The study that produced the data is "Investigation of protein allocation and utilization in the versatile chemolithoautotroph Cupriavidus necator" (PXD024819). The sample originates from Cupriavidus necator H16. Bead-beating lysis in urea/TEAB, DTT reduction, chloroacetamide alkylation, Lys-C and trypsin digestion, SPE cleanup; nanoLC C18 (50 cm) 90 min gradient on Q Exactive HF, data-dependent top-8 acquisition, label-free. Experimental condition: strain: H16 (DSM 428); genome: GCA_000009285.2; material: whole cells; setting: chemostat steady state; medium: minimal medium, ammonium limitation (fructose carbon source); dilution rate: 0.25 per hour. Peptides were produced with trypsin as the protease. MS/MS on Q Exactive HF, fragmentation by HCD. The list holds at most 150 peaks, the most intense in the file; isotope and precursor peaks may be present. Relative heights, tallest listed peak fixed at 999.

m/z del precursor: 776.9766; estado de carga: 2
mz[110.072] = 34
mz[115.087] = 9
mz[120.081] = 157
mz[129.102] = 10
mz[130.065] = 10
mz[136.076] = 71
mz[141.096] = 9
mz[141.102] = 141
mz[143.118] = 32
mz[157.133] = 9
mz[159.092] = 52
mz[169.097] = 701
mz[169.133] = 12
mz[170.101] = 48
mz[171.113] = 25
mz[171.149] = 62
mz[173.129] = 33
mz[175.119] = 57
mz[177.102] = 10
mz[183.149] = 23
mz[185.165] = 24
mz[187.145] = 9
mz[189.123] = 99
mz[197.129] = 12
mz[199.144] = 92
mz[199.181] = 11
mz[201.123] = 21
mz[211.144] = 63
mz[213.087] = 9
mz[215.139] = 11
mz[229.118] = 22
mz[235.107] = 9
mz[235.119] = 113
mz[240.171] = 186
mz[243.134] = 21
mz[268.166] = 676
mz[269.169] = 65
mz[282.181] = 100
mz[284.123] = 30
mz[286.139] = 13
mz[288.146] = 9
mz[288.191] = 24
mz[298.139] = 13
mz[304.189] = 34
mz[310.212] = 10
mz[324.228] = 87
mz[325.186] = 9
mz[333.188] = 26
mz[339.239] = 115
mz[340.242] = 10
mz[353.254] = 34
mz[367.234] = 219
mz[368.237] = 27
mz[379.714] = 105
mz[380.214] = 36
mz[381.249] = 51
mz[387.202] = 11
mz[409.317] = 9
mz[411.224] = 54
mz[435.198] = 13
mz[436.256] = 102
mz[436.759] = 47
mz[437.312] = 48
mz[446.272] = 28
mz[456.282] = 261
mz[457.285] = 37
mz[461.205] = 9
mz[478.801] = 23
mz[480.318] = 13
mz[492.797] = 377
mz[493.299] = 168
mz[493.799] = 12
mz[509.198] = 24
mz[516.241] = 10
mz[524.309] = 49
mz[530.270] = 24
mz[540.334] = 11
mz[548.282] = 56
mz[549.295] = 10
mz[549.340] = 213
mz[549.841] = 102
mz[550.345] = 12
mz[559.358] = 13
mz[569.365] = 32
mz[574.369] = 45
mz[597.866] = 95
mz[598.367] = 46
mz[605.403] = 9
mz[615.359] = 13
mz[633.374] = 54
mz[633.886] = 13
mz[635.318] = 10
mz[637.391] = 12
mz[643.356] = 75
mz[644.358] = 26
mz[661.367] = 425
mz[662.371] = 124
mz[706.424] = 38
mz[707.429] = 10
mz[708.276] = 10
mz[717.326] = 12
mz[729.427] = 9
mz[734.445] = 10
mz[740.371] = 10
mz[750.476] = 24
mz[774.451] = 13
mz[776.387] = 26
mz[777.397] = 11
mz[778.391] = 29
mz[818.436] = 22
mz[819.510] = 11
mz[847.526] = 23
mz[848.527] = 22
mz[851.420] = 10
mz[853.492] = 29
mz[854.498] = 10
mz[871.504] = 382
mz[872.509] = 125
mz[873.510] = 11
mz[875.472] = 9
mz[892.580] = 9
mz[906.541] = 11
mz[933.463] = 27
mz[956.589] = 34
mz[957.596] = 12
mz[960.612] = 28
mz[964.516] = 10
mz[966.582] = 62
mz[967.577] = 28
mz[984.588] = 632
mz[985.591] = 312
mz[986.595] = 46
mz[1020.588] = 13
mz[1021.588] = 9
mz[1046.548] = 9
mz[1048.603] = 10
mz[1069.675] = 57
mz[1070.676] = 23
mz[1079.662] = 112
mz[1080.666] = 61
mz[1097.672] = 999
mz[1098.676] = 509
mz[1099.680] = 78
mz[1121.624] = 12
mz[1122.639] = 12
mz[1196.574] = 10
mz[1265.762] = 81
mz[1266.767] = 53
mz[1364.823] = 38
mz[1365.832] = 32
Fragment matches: y2 +VA at 189.123, y3 +V at 288.191, y5 +PA at 456.282, y6 +L at 569.365, y9 +PLL at 892.580, b2 +HP at 235.119, b4 +AE at 435.198, b5 +L at 548.282, b6 +I at 661.367, b7++ +P at 379.714, b8 +L at 871.504, b8++ at 436.256, b9 +L at 984.588, b9++ at 492.797, b10 +L at 1097.672, b10++ at 549.340, b11++ +P at 597.866, b12 +A at 1265.762, b13 +V at 1364.823, y2-H2O at 171.113, b3-H2O at 288.146, b5-H2O at 530.270, b6-H2O at 643.356, b8-H2O at 853.492, b9-H2O at 966.582, b10-H2O at 1079.662, b10-H2O++ at 540.334, a6 at 633.374, a9 at 956.589, a10 at 1069.675, int. PA-CO at 141.102, int. PA at 169.097, int. VV-CO at 171.149, int. IP-CO at 183.149, int. VV at 199.144, int. IP at 211.144, int. EL-CO at 215.139, int. EL at 243.134, int. PAV at 268.166, int. LPA at 282.181, int. PAE at 298.139, int. LIP at 324.228, int. PAVV at 367.234, int. LPAV at 381.249, int. PAEL at 411.224, int. LIPL at 437.312, int. PAELI at 524.309, int. PLLLPA at 605.403, H immonium at 110.072, int. PA iso1 at 170.101, int. PAV iso1 at 269.169, int. PAVV iso1 at 368.237, b7++ iso1 at 380.214, b8++ iso1 at 436.759, y5 iso1 at 457.285, b9++ iso1 at 493.299, b9++ iso2 at 493.799, b10++ iso1 at 549.841, b10++ iso2 at 550.345, b11++ iso1 at 598.367, b6-H2O iso1 at 644.358, b6 iso1 at 662.371, b8-H2O iso1 at 854.498, b8 iso1 at 872.509, b8 iso2 at 873.510, a9 iso1 at 957.596, b9-H2O iso1 at 967.577, b9 iso1 at 985.591, b9 iso2 at 986.595, a10 iso1 at 1070.676, b10-H2O iso1 at 1080.666, b10 iso1 at 1098.676, b10 iso2 at 1099.680, b12 iso1 at 1266.767, b13 iso1 at 1365.832
ID: HPAELIPLLLPAVVA
Estimated confidence: 99%
Modified residues: none | Formula: C75H125N17O18 | Theoretical neutral mass: 1551.9389 Da | Share of listed intensity explained: 84% | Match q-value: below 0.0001 | From protein: Phosphoglycolate phosphatase (gph, Q0KDI8) | Observed mass: 1551.939 Da | Order taken from the database: H1-P2, A3-E4, V14-A15